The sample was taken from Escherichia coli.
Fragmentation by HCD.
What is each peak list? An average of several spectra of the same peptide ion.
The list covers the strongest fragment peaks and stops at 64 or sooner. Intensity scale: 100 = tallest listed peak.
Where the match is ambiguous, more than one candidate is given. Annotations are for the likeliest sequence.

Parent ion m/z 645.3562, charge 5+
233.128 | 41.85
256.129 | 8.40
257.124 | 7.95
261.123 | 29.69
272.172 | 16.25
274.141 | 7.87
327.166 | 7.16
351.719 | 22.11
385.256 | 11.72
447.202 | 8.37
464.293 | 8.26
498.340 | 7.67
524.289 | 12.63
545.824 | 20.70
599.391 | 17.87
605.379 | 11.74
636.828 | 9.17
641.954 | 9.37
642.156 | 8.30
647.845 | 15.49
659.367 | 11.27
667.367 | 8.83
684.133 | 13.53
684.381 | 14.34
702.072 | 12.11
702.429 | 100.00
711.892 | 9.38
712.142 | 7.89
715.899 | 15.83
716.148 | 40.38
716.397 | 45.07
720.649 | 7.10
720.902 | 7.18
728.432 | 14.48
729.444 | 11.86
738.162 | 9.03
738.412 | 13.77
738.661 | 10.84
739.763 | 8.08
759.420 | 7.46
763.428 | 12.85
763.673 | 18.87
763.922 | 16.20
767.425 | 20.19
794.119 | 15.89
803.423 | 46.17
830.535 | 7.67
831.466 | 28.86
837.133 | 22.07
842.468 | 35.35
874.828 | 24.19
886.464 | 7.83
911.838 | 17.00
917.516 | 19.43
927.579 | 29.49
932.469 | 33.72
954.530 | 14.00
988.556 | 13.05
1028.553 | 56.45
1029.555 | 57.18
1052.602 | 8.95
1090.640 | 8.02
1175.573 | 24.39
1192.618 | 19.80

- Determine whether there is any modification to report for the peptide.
  None.

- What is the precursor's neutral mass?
  Taking the proton mass 1.00728 off the m/z and then multiplying by 5 gives 3221.745 Da.

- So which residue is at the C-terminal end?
  Arginine, i.e. R.

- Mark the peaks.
  b3-H2O+ = 256.129, b3+ = 274.141, b4-H2O+ = 327.166, y6++ = 351.719, y8++ = 464.293, y9++ = 545.824, y5+ = 605.379, prec-NH3^5 = 641.954, prec-NH3^5 M+1 = 642.156, y17+++ = 659.367, y11++ = 667.367, y18+++ = 702.072, y6+ = 702.429, y19+++ = 739.763, y13++ = 767.425, y20+++ = 794.119, y14++ = 831.466, y21+++ = 837.133, y22+++ = 874.828, y23+++ = 917.516, y8+ = 927.579, y17++ = 988.556, y18++ = 1052.602, y9+ = 1090.640

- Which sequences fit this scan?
  TATAQQLEYLKNSIKSIQDYPKPGILFR [near certain]

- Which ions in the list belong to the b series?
  b3.

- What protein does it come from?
  Adenine phosphoribosyltransferase (apt, P69503), residues 2 to 29.

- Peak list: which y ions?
  y5, y6, y8, y9, y11, y13, y14, y17, y18, y19, y20, y21, y22 and y23.

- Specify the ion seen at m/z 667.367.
  The peak at m/z 667.367 is assigned to y11++, which represents the last 11 residues (QDYPKPGILFR), charge 2+.